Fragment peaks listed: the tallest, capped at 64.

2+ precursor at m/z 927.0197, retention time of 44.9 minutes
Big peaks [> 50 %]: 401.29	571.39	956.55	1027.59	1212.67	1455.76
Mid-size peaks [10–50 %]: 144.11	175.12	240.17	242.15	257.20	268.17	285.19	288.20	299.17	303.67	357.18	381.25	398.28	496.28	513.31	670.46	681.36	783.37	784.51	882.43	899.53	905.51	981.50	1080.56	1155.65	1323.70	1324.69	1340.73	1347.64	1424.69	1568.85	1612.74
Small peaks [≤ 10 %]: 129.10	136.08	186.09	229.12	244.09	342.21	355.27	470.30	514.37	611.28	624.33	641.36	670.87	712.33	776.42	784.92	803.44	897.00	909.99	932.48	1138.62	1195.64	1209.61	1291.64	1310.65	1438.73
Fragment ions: 1212.67 is y12; 956.55 is y9; 1027.59 is y10; 1455.76 is y14; 401.29 is y3; 571.39 is y5; 268.17 is b2-NH3; 784.51 is y7; 1340.73 is y13; 175.12 is y1; 285.19 is b2; 257.20 is a2; 144.11 is a1; 1155.65 is y11; 1568.85 is y15; 381.25 is b3-NH3; 398.28 is b3; 1323.70 is y13-NH3; 513.31 is b4; 496.28 is b4-NH3; 288.20 is y2; 899.53 is y8; 357.18 is internal LDQ; 681.36 is b6-NH3; 670.46 is y6; 1138.62 is y11-NH3; 1195.64 is y12-NH3; 624.33 is b5-NH3; 186.09 is internal QG; 1438.73 is y14-NH3; 641.36 is b5; 784.92 is y15^2+; 776.42 is y15-NH3^2+; 229.12 is internal LD; 342.21 is internal LLD; 514.37 is y4; 670.87 is y13^2+; 244.09 is internal DQ
Top hit: K[+43.0058]LLDQGQAGDNVGILLR [leaning]; alternatively [+43.0058]-KLLDQGQAGDNVGILLR [doubtful]
The fragments leave the site open.

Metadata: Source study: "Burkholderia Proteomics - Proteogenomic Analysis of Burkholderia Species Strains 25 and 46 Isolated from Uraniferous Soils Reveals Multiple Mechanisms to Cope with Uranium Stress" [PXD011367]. Source organism: Burkholderia sp. H5.7(2011). Experimental condition: strain: SRS-46; genome: SAMN08567954; material: cells; treatment: uranyl nitrate; dose: 1000 µM uranium; time: 1 day; medium: 4 M medium with 0.04% yeast extract. Protein cleavage by trypsin. Data were collected on Q Exactive.